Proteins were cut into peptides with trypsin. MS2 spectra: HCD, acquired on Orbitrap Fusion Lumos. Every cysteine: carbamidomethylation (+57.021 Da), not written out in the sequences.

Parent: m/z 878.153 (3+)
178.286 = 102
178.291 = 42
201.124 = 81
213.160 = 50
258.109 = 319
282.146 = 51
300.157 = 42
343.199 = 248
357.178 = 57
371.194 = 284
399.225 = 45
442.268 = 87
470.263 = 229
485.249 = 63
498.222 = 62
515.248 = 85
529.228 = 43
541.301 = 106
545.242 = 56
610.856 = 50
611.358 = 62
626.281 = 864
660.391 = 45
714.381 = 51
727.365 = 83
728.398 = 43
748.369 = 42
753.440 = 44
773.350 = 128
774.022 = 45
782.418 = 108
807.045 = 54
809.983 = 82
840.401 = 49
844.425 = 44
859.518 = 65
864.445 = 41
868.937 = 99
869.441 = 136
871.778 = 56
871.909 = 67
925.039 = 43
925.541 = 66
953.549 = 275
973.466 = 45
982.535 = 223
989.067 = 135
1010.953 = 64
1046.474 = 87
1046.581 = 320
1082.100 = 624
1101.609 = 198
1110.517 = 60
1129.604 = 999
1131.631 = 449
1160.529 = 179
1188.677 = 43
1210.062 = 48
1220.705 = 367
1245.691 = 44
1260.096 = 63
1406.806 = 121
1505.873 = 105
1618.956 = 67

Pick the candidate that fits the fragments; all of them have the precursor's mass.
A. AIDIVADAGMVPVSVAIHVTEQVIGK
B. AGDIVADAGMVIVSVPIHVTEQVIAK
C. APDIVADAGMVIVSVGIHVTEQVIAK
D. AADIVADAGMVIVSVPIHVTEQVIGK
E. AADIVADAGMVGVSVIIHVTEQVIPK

Chosen: D (AADIVADAGMVIVSVPIHVTEQVIGK). Matched fragment ions of the b and y series: 1 for A, 1 for B, 0 for C, 21 for D and 15 for E.

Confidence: 99%
Peak annotations:
201.124,int(VT)
213.160,int(IV)
258.109,b3
300.157,int(ADI)
343.199,a4
357.178,int(EQV)
371.194,b4
399.225,int(ADIV)
442.268,a5
470.263,b5
541.301,b6
610.856,y11++
611.358,y11++ isotope
660.391,y12++
727.365,b8
753.440,y14++
809.983,y15++
859.518,y16++
925.039,y17++
925.541,y17++ isotope
953.549,y18++
989.067,y19++
1046.581,y20++
1082.100,y21++
1131.631,y22++
1220.705,y11
1245.691,y24++
1406.806,y13
1505.873,y14
1618.956,y15